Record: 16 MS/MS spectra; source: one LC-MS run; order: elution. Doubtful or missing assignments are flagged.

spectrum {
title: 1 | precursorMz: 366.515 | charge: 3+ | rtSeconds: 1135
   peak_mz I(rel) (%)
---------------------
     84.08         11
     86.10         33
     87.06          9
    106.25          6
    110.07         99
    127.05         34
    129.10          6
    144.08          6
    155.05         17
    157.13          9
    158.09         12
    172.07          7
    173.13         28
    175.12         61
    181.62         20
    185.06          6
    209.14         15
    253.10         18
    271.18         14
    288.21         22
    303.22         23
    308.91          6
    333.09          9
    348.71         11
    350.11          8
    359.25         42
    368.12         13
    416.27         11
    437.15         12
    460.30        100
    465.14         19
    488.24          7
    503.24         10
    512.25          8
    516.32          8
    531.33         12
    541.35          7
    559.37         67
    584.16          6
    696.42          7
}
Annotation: y1 at 175.12; y2 at 288.21; y3 at 359.25; y4 at 460.30; y5 at 559.37; y6 at 696.42; y6^2 at 348.71; b2 at 172.07; y1-NH3 at 158.09; y2-NH3 at 271.18; y5-H2O at 541.35; y9-NH3^2 at 512.25; b2-NH3 at 155.05; a2 at 144.08; int DH at 253.10; int DDH at 368.12; Imm-L/I at 86.10; Imm-N at 87.06; Imm-H at 110.07
Peptide matches:
  GNDDHVTAIR - 99%
Chemical formula: C44H72N16O17
Calculated mass: 1096.5261 Da
Residues whose order the peaks leave open: G1-N2

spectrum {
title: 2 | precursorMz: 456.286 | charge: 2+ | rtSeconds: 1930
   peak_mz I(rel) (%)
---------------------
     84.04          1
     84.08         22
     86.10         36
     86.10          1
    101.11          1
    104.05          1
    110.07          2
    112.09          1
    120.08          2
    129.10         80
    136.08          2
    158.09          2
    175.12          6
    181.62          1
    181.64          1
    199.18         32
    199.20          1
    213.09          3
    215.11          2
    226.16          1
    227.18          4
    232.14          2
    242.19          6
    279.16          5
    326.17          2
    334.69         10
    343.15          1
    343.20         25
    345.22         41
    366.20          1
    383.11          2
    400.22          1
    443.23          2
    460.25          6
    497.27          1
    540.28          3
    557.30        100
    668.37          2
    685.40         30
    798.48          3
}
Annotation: y1 at 175.12; y2 at 232.14; y3 at 345.22; y4 at 460.25; y5 at 557.30; y5^2 at 279.16; y6 at 685.40; y6^2 at 343.20; y7 at 798.48; b2 at 227.18; y1-NH3 at 158.09; y2-NH3 at 215.11; y4-NH3 at 443.23; y5-NH3 at 540.28; y6-NH3 at 668.37; y6-NH3^2 at 334.69; a2 at 199.18; int PD at 213.09; int KP at 226.16; int IK at 242.19; int PDL at 326.17; Imm-K-NH3 at 84.08; Imm-L/I at 86.10; Imm-K at 101.11; Imm-R-NH3 at 112.09
Peptide matches:
  LIKPDLGR - 99%
Chemical formula: C41H74N12O11
Calculated mass: 910.5600 Da
Residues whose order the peaks leave open: none

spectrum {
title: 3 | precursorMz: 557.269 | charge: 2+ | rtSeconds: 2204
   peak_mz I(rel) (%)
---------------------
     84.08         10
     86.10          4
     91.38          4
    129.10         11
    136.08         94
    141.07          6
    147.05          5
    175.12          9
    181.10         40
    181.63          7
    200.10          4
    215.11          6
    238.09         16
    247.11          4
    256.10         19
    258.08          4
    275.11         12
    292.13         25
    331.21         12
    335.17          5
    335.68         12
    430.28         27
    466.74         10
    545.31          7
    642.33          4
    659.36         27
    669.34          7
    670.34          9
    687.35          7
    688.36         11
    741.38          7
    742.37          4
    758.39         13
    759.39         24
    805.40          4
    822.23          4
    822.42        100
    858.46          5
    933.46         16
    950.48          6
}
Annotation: y1 at 175.12; y3 at 331.21; y4 at 430.28; y5 at 545.31; y6 at 659.36; y7 at 822.42; y8 at 950.48; b2 at 292.13; y6-NH3 at 642.33; y7-NH3 at 805.40; y8-NH3 at 933.46; y8-H2O^2 at 466.74; b2-NH3 at 275.11; int DV at 215.11; Imm-Y at 136.08
Peptide matches:
  YQYNDVGVR - 99%
Chemical formula: C49H72N14O16
Calculated mass: 1112.5251 Da
Residues whose order the peaks leave open: G7-V8

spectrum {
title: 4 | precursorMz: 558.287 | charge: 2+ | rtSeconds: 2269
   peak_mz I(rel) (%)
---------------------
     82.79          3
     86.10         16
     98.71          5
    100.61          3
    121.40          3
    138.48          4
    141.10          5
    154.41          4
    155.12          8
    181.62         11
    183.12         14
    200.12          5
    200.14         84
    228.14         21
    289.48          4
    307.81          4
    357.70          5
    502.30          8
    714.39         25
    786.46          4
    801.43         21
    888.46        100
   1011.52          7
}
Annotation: y4 at 502.30; y6 at 714.39; y6^2 at 357.70; y7 at 801.43; y8 at 888.46; b2 at 228.14; a2 at 200.14; Imm-L/I at 86.10
Peptide matches:
  NISSPDEVVR - 90%
Chemical formula: C46H78N14O18
Calculated mass: 1114.5619 Da
Residues whose order the peaks leave open: N1-I2, P5-D6, E7-R10

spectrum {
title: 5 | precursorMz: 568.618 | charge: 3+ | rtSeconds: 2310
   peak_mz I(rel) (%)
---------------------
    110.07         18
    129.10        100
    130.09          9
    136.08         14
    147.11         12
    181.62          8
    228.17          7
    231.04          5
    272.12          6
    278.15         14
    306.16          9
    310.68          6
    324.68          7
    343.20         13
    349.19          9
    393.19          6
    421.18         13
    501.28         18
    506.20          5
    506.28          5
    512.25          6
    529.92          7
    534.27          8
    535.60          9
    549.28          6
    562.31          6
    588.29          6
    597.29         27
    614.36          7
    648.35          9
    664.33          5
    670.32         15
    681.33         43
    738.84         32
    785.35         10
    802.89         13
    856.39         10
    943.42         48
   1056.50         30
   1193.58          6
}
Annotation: y1 at 147.11; y2 at 278.15; y3 at 349.19; y4 at 512.25; y6 at 670.32; y7 at 785.35; y7^2 at 393.19; y8 at 856.39; y9 at 943.42; y10 at 1056.50; y11 at 1193.58; y11^2 at 597.29; y13^2 at 681.33; y14^2 at 738.84; y15^2 at 802.89; y15^3 at 535.60; b2 at 228.17; b3 at 343.20; b6 at 648.35; b6^2 at 324.68; y1-H2O at 129.10; y1-NH3 at 130.09; b12-NH3^2 at 588.29; int PAH at 306.16; int DPAH at 421.18; Imm-H at 110.07; Imm-Y at 136.08
Peptide matches:
  VKDPAHLSADGTYAMK - 99%
Chemical formula: C74H118N20O24S
Calculated mass: 1702.8349 Da
Residues whose order the peaks leave open: P4-A5, G11-T12

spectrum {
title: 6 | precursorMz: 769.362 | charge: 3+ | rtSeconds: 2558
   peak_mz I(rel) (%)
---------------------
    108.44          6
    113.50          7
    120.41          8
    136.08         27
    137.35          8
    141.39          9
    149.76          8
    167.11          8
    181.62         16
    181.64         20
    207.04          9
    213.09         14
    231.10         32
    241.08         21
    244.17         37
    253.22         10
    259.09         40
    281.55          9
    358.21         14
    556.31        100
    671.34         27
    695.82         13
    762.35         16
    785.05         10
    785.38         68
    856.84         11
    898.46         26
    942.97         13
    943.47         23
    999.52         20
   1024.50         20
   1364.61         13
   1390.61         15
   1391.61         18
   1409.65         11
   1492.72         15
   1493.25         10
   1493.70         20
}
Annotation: y2 at 244.17; y3 at 358.21; y5 at 556.31; y6 at 671.34; y7 at 785.38; y8 at 898.46; y9 at 999.52; y17^2 at 942.97; y18^2 at 1024.50; b2 at 259.09; b2-H2O at 241.08; b6-H2O at 762.35; b12-H2O at 1390.61; b12-H2O^2 at 695.82; a2 at 231.10; int DP at 213.09; Imm-Y at 136.08; y17^2 13C at 943.47; b12-H2O 13C at 1391.61
Peptide matches:
  EEYTTRPATEETINDPTNPK - 90%
Chemical formula: C97H152N26O39
Calculated mass: 2305.0710 Da
Residues whose order the peaks leave open: T4-E11, P16-T17, P19-K20

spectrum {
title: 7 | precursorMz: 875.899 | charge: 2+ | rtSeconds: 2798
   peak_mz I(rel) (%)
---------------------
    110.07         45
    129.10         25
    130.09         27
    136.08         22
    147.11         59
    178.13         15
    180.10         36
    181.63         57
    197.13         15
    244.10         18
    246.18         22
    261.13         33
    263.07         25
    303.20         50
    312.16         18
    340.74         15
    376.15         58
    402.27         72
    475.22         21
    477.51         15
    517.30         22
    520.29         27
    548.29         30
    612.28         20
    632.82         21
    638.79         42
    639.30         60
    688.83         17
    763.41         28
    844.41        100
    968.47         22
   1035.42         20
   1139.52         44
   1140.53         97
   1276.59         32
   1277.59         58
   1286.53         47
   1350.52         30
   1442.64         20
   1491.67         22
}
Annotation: y1 at 147.11; y2 at 246.18; y3 at 303.20; y4 at 402.27; y5 at 517.30; y11 at 1139.52; y12 at 1276.59; y12^2 at 638.79; b2 at 261.13; b3 at 376.15; b4 at 475.22; b5 at 612.28; y1-H2O at 129.10; y1-NH3 at 130.09; b2-CH4SO at 197.13; b3-CH4SO at 312.16; b5-CH4SO at 548.29; int M(+15.99)D at 263.07; Imm-H at 110.07; Imm-Y at 136.08; y12^2 13C at 639.30
Peptide matches:
  LM(+15.99)DVHGDYSAEDVGVK - 99%
Chemical formula: C74H115N19O28S
Calculated mass: 1749.7880 Da
Residues whose order the peaks leave open: L1-M2, G6-E11

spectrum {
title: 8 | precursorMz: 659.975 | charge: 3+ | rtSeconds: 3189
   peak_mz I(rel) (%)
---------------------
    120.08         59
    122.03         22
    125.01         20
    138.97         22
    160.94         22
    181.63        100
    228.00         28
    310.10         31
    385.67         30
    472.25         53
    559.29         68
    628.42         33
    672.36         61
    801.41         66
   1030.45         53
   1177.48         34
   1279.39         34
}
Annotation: y4 at 472.25; y5 at 559.29; y6 at 672.36; y7 at 801.41; b11 at 1030.45; b3-H2O^2 at 120.08
Peptide matches:
  KAGNDATDAEGFELSPEAR - 90%
Chemical formula: C82H128N24O33
Calculated mass: 1976.9076 Da
Residues whose order the peaks leave open: K1-G11, P16-R19

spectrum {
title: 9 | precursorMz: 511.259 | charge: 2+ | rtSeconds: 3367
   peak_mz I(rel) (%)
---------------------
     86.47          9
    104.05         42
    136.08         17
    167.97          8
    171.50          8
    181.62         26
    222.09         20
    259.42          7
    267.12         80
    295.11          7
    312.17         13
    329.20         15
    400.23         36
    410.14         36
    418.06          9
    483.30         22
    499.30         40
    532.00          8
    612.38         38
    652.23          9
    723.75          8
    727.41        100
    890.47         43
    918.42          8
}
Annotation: y3 at 329.20; y4 at 400.23; y5 at 499.30; y6 at 612.38; y7 at 727.41; y8 at 890.47; b2 at 295.11; b3 at 410.14; y3-NH3 at 312.17; a2 at 267.12; Imm-M at 104.05; Imm-Y at 136.08
Peptide matches:
  MYDLVAGPR - 99%
Chemical formula: C45H72N12O13S
Calculated mass: 1020.5063 Da
Residues whose order the peaks leave open: G7-R9

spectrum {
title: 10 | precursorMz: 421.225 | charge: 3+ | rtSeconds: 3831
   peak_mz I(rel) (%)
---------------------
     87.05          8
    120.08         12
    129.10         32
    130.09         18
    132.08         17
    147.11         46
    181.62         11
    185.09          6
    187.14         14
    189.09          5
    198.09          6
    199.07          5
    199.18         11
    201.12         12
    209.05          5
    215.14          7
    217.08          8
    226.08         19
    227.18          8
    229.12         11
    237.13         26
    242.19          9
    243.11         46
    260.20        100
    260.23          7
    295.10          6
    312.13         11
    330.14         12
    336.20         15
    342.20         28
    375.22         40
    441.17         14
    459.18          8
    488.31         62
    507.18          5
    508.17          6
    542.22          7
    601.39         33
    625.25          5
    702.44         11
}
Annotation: y1 at 147.11; y2 at 260.20; y3 at 375.22; y4 at 488.31; y5 at 601.39; y6 at 702.44; b2 at 243.11; b3 at 330.14; b4 at 459.18; y1-H2O at 129.10; y1-NH3 at 130.09; y2-H2O at 242.19; b2-NH3 at 226.08; b3-H2O at 312.13; b4-H2O at 441.17; b5-H2O at 542.22; a1 at 87.05; int TL-CO at 187.14; int SE-CO at 189.09; int SE-H2O at 199.07; int LL-CO at 199.18; int LD-CO at 201.12; int TL at 215.14; int SE at 217.08; int LL at 227.18; int LD at 229.12; int LLD at 342.20
Peptide matches:
  NQSETTLLDLK - 99%
Chemical formula: C53H92N14O21
Calculated mass: 1260.6561 Da
Residues whose order the peaks leave open: N1-Q2

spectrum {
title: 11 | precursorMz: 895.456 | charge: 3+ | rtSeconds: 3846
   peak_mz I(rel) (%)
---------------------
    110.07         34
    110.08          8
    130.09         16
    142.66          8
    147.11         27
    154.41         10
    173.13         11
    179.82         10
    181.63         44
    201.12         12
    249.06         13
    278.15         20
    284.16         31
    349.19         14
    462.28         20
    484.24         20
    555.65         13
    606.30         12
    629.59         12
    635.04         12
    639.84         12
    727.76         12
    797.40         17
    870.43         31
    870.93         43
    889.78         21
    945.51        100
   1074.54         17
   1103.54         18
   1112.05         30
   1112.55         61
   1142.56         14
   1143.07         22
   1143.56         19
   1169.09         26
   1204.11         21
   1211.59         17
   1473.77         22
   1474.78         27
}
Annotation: y1 at 147.11; y2 at 278.15; y3 at 349.19; y4 at 462.28; y9 at 945.51; y10 at 1074.54; y11 at 1211.59; y11^2 at 606.30; y22^2 at 1142.56; b2 at 201.12; b15 at 1473.77; b17^2 at 870.43; b22^2 at 1112.05; b24^2 at 1204.11; y1-NH3 at 130.09; b3-H2O at 284.16; b16-NH3^2 at 797.40; b22-NH3^2 at 1103.54; a2 at 173.13; prec-NH3^3 at 889.78; int PTGLD at 484.24; Imm-H at 110.07; b17^2 13C at 870.93; b22^2 13C at 1112.55; y22^2 13C at 1143.07; b15 13C at 1474.78
Peptide matches:
  LSTVGATRPTETGTTHEPTGLDLAMK - 90%
Chemical formula: C113H190N32O41S
Calculated mass: 2683.3487 Da
Residues whose order the peaks leave open: L1-S2, T3-V4, G5-T15, P18-D22

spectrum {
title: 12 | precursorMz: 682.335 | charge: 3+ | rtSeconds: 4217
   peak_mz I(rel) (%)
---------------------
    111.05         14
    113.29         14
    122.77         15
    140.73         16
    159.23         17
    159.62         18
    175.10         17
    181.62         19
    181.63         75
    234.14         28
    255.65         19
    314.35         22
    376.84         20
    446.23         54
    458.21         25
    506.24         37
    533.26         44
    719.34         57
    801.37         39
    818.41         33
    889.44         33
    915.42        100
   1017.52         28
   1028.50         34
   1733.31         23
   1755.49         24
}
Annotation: y2 at 234.14; y4 at 446.23; y5 at 533.26; y6 at 719.34; y7 at 818.41; y8 at 889.44; b7 at 801.37; b8 at 915.42; b8^2 at 458.21; b9 at 1028.50; b9-NH3^2 at 506.24
Peptide matches:
  SLREEGENLQAVWSPDSK - 99%
Chemical formula: C87H137N25O32
Calculated mass: 2043.9861 Da
Residues whose order the peaks leave open: S1-E7, P15-D16, S17-K18

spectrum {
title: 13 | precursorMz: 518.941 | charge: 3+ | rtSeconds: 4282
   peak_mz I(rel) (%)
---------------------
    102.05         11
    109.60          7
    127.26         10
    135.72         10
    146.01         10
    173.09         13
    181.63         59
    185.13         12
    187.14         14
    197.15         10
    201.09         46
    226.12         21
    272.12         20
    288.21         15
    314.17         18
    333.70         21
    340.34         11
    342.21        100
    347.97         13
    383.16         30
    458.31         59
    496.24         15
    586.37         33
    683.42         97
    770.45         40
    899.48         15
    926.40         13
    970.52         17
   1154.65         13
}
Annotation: y2 at 288.21; y4 at 458.31; y5 at 586.37; y6 at 683.42; y6^2 at 342.21; y7 at 770.45; y9 at 970.52; y11 at 1154.65; b2 at 201.09; b3 at 272.12; y6-NH3^2 at 333.70; b4-H2O at 383.16; b5-H2O at 496.24; a1 at 102.05; a2 at 173.09; int LA at 185.13; int PQ at 226.12; int AEL at 314.17
Peptide matches:
  EAAELAAESPQGILR - 99%
Chemical formula: C66H111N19O24
Calculated mass: 1553.8049 Da
Residues whose order the peaks leave open: E1-A2, L5-A6, A7-E8, G12-I13, L14-R15

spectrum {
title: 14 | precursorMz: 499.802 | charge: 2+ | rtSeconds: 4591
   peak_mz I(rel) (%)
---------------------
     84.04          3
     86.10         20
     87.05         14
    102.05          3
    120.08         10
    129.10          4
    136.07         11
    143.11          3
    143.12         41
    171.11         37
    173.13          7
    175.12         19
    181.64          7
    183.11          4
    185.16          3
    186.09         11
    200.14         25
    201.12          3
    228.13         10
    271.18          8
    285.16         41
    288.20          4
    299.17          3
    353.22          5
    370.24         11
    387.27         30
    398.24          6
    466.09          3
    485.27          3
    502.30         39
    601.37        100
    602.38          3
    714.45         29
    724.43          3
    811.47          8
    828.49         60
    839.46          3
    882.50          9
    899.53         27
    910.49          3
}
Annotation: y1 at 175.12; y2 at 288.20; y3 at 387.27; y4 at 502.30; y5 at 601.37; y6 at 714.45; y7 at 828.49; y8 at 899.53; b2 at 171.11; b3 at 285.16; b4 at 398.24; y2-NH3 at 271.18; y3-NH3 at 370.24; y4-NH3 at 485.27; y7-NH3 at 811.47; y8-NH3 at 882.50; a2 at 143.12; int AN at 186.09; int NI-CO at 200.14; int NI at 228.13; int ANI at 299.17; Imm-L/I at 86.10; Imm-N at 87.05
Peptide matches:
  VANIVDVLR - 99%
Chemical formula: C44H79N13O13
Calculated mass: 997.5920 Da
Residues whose order the peaks leave open: none

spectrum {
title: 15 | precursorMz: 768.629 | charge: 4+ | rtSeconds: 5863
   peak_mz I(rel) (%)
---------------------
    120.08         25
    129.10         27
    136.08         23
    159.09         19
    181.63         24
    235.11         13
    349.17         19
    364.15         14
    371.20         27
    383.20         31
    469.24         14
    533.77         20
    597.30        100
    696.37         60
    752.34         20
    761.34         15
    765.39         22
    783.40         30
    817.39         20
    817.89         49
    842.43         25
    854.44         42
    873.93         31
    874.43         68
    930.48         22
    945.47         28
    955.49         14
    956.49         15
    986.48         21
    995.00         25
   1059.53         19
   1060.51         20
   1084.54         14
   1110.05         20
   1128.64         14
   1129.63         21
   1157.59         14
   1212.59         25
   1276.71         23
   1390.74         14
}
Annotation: y3 at 349.17; y13^2 at 817.39; y14^2 at 873.93; y15^2 at 930.48; b3 at 371.20; b5 at 597.30; b6 at 696.37; b7 at 783.40; b8 at 854.44; b9 at 955.49; b10 at 1084.54; b11 at 1212.59; y1-H2O at 129.10; b7-H2O at 765.39; b7-H2O^2 at 383.20; b9-H2O^2 at 469.24; b10-H2O^2 at 533.77; b9 13C at 956.49
Peptide matches:
  RDVPEVSATEQIILQEKEM(+15.99)MEHLSDK - 50%
  RDVPEVSATEQIILQEKEMM(+15.99)EHLSDK - 40%

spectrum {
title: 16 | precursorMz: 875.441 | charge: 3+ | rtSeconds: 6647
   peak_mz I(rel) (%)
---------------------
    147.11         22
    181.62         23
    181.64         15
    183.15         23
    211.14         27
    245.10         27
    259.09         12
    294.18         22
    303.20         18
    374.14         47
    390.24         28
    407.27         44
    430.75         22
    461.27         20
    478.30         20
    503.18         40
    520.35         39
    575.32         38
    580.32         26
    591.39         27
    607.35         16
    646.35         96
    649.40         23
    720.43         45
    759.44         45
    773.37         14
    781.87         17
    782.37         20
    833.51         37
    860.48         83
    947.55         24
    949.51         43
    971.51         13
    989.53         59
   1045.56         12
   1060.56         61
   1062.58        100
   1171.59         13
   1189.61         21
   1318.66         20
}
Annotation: y1 at 147.11; y3 at 303.20; y4 at 390.24; y5 at 461.27; y6 at 575.32; y7 at 646.35; y8 at 759.44; y9 at 860.48; y9^2 at 430.75; y10 at 989.53; y11 at 1060.56; y12 at 1189.61; y13 at 1318.66; y15^2 at 781.87; b2 at 211.14; b4 at 407.27; b5 at 520.35; b6 at 591.39; b7 at 720.43; b8 at 833.51; b9 at 947.55; b10 at 1062.58; y10-H2O at 971.51; y12-H2O at 1171.59; y15-NH3^2 at 773.37; b10-NH3 at 1045.56; a2 at 183.15; int PM(+15.99) at 245.10; int EE at 259.09; int PPV at 294.18; int PM(+15.99)E at 374.14; int PPVLA at 478.30; int PM(+15.99)EE at 503.18; int PPVLAE at 607.35; y15^2 13C at 782.37
Peptide matches:
  IPPVLAELNDPM(+15.99)EEAETIANASGVK - 99%
Chemical formula: C113H186N28O41S
Calculated mass: 2623.3051 Da
Residues whose order the peaks leave open: I1-P2, P3-V4, P11-M12, G23-V24

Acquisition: This sample is of Arabidopsis thaliana origin. The digesting enzyme was trypsin. Acquisition: HCD on Orbitrap Fusion.